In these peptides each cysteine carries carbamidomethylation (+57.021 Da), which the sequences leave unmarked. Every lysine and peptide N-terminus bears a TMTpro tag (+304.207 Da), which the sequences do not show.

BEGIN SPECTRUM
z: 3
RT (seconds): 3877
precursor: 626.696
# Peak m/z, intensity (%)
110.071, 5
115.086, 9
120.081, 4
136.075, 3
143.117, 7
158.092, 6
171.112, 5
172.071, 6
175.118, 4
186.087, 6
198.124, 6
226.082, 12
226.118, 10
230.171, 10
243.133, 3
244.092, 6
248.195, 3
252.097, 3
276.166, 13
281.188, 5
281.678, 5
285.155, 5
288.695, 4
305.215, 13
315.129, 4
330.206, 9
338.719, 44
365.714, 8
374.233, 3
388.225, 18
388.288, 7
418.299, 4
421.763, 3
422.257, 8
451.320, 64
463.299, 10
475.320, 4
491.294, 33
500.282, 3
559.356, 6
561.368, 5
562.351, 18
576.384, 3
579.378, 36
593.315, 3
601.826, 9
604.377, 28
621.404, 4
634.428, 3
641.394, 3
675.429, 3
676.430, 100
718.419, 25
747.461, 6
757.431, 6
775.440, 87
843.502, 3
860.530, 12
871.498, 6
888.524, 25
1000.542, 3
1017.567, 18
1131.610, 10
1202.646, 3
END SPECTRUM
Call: WLNGLENAPQK
Probability: 0.99
Other candidates: nothing close
Modifications: only the fixed ones; Monoisotopic mass: 1877.0656 Da; Share of listed intensity explained: 81%; Cleavages seen: 10 of 10; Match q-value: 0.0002; From protein: Sestrin-1 (SESN1, Q9Y6P5); Position in protein: 150-160; Taxon: Homo sapiens; Precursor neutral mass: 1877.066 Da; Stretches of unproven order: none
Assignments:
int. GL-CO: 143.117
int. NA-CO: 158.092
int. GL: 171.112
int. NG: 172.071
int. NA: 186.087
int. PQ-CO: 198.124
int. EN-H2O: 226.082
int. PQ: 226.118
int. LE: 243.133
int. EN: 244.092
y2-NH3++: 281.678
int. LNG: 285.155
whole tag: 305.215
int. ENA: 315.129
y3-NH3++: 330.206
y3++: 338.719
y4++: 374.233
y1: 451.320
a1: 463.299
b1: 491.294
y2-H2O: 561.368
y2-NH3: 562.351
a2: 576.384
y2: 579.378
b2: 604.377
y3: 676.430
b3: 718.419
y4: 747.461
b4-H2O: 757.431
b4: 775.440
a5: 860.530
b5-NH3: 871.498
b5: 888.524
b6-NH3: 1000.542
b6: 1017.567
b7: 1131.610
b8: 1202.646

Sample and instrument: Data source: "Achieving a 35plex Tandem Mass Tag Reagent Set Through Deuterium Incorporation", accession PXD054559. The sample was sourced from Homo sapiens. Experimental condition: material: cells. The protein sample was treated with trypsin for digestion. Frag. method: HCD.